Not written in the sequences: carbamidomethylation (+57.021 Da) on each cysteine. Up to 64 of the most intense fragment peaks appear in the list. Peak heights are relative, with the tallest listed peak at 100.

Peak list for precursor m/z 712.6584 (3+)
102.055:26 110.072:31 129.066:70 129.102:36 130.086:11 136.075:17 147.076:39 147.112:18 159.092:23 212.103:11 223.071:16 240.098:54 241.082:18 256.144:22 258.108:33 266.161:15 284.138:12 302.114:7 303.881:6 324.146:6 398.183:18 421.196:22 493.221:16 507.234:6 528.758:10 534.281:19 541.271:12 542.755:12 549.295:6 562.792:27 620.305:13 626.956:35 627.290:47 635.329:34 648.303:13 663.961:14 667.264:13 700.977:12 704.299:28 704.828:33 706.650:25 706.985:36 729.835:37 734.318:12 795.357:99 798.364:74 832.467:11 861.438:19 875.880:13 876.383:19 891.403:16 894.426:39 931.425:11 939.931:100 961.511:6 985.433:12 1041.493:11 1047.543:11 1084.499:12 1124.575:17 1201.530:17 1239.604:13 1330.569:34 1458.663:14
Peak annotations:
ion	m/z
y1+ +K	147.112
y4+ +ACR	534.281
y5+ +T	635.329
y6+ +C	795.357
y6++	398.183
y7+ +V	894.426
y8+ +F	1041.493
y9+ +C	1201.530
y10+ +E	1330.569
y11+ +K	1458.663
y11++	729.835
y12++ +H	798.364
y13++ +W	891.403
y14++ +P	939.931
y14+++	626.956
b2+ +EQ	258.108
y1-H2O+	129.102
y1-NH3+	130.086
y14-NH3++	931.425
b2-H2O+	240.098
b2-NH3+	241.082
a1+	102.055
precursor-H2O+++	706.650
precursor-NH3+++	706.985
internal PW-CO	256.144
internal HK	266.161
internal PW	284.138
internal WH	324.146
internal PWH	421.196
internal PWHK	549.295
immonium H	110.072
immonium W	159.092
y14+++ 13C	627.290
First choice: EQPWHKECFVCTACRK (confident)
Mods: only the fixed ones; Mass error: +1.6 ppm; Intensity explained: 66%; Bond coverage: 12 of 15; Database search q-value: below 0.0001; Measured neutral mass: 2134.953 Da; Residues the ladder does not order: E1-Q2, A13-R15
Probable second peptide in the scan: WDYEKNEWKK/2 at m/z 713.34, with b2+ 302.114, y6+ 832.467, y7+ 961.511, y8+ 1124.575, y9+ 1239.604

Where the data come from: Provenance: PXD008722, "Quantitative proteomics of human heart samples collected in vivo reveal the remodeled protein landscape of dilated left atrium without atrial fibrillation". Sample source (organism): Homo sapiens. Sample details: material: right atrium biopsy; clinical group: mitral valve regurgitation; fraction: 5. Enzyme: trypsin. Acquired on Q Exactive with HCD.